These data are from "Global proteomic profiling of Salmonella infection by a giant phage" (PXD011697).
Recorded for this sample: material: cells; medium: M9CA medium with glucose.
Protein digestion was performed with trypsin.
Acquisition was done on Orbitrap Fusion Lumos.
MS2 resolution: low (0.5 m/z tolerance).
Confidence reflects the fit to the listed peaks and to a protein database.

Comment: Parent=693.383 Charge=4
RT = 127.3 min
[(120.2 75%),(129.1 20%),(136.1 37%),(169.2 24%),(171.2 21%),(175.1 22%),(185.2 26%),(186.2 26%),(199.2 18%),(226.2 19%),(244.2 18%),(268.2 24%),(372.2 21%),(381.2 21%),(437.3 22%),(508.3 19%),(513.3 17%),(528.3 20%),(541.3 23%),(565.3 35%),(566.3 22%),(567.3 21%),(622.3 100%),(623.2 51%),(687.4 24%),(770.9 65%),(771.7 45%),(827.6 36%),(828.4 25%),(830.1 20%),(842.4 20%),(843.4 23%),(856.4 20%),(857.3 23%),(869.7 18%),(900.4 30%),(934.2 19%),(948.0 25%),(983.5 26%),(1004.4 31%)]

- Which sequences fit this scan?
  APVIFANEVATGLFGHLVGAIAGGAVYR
Conf.: 0.99

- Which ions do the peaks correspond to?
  [(175.1, "y1"), (437.3, "y3"), (508.3, "y4"), (565.3, "y5"), (622.3, "y6"), (900.4, "y27 3+"), (169.2, "b2"), (268.2, "b3"), (381.2, "b4"), (528.3, "b5"), (842.4, "b8"), (869.7, "b17 2+"), (983.5, "b20 2+"), (120.2, "imm F"), (136.1, "imm Y"), (623.2, "y6 M+1")]

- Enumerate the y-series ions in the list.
  y1, y3, y4, y5, y6 and y27.